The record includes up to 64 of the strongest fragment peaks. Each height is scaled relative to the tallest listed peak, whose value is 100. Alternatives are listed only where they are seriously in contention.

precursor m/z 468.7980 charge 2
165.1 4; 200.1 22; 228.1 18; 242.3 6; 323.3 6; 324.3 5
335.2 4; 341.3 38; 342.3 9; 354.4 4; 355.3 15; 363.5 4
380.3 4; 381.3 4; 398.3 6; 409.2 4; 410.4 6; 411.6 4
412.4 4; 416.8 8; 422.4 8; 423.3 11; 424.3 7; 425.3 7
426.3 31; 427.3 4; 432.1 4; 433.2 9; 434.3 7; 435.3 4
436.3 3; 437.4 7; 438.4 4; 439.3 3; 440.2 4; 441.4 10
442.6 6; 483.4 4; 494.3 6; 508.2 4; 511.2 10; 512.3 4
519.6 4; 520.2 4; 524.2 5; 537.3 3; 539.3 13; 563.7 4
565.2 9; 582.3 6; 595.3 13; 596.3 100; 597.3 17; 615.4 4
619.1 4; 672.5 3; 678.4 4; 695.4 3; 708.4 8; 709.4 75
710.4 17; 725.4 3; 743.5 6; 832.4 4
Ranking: {"NLLGLALGR[+10.0083]": "99%"}
Theoretical neutral mass: 935.5792 Da | Precursor error: +2.4 ppm | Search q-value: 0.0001 | Residues whose order the peaks leave open: N1-L2, G8-R9
Assigned peaks: 200.1 (a2); 228.1 (b2); 242.3 (y2); 341.3 (b3); 355.3 (y3 or y7^2); 381.3 (b4-NH3); 398.3 (b4); 409.2 (y4-NH3); 426.3 (y4); 427.3 (y4 isotope); 494.3 (b5-NH3); 511.2 (b5); 512.3 (b5 isotope); 539.3 (y5); 582.3 (b6); 596.3 (y6); 597.3 (y6 isotope); 678.4 (b7-NH3); 695.4 (b7); 709.4 (y7); 710.4 (y7 isotope)

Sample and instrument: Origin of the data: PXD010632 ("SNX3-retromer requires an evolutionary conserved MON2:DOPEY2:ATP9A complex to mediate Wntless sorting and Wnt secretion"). Sampled organism(s): Homo sapiens. The study identifies interaction partners of the retromer-associated sorting nexin SNX3 in human cells to understand how SNX3-retromer sorts the Wnt chaperone Wntless. GFP, GFP-SNX3 and GFP-SNX12 expressing RPE-1 cells were SILAC-labelled, immunoisolated with GFP traps, pooled and analysed together in one multiplexed LC-MS/MS dataset. Sample details: strain: RPE-1; material: cell lysate; extract: GFP nanotrap immunoprecipitation; silac channels: GFP (light), GFP-SNX3 (medium), GFP-SNX12 (heavy). Proteolytic enzyme: trypsin. Spectra were recorded on LTQ Orbitrap Velos using CID fragmentation. MS2 resolution: low (0.5 m/z tolerance).